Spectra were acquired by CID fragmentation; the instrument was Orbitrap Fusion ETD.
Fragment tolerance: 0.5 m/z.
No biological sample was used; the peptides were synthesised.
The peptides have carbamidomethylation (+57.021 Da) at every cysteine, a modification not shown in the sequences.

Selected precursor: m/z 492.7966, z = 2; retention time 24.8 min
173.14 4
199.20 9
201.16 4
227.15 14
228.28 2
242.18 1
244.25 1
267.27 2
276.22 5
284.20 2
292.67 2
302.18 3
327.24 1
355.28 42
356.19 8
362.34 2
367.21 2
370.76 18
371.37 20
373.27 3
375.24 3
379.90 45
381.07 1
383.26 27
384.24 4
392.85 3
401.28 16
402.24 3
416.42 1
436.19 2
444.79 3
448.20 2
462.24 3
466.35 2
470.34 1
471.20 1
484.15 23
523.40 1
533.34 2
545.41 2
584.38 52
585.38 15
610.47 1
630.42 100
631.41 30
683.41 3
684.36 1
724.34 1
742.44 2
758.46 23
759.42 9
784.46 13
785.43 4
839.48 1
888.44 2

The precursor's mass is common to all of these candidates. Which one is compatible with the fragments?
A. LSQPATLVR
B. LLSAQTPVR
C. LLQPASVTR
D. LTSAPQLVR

C, LLQPASVTR.

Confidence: 99%
Fragment assignments: a2 (199.20), b2 (227.15), y2 (276.22), b3 (355.28), b3 isotope (356.19), y7-H2O++ (370.76), y3 (375.24), y7++ (379.90), y4 (462.24), p-H2O++ (484.15), b5 (523.40), y6 (630.42), y6 isotope (631.41), y7 (758.46), y7 isotope (759.42)